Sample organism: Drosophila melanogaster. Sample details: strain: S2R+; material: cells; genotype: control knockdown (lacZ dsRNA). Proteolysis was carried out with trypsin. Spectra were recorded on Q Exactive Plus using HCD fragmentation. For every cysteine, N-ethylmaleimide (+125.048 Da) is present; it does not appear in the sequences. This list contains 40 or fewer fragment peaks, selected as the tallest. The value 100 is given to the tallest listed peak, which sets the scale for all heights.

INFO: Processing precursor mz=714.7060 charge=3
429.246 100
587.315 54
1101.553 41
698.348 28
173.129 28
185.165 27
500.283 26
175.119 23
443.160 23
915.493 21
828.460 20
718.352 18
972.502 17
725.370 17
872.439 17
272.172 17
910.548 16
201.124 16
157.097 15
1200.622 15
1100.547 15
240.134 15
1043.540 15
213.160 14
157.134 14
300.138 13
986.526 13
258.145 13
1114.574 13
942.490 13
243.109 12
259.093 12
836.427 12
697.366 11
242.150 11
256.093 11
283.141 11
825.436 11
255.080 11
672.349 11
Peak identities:
429.246,y4
500.283,y5
828.460,y8
915.493,y9
986.526,y10
1101.553,y11
1200.622,y12
157.097,b2
258.145,b3
942.490,b9
697.366,y7-18
698.348,y7-17
240.134,b3-18
173.129,internal VT-28
185.165,internal LV-28
201.124,internal VT
213.160,internal LV
242.150,internal QL
243.109,internal NQ
283.141,internal PGQ
Peptide: GVTESINQLVDASIQSAPGQK (0.99)
Precursor mass error: -0.1 ppm | Share of listed intensity explained: 57% | Bond coverage: 9 of 20 | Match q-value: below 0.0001 | Measured neutral mass: 2141.096 Da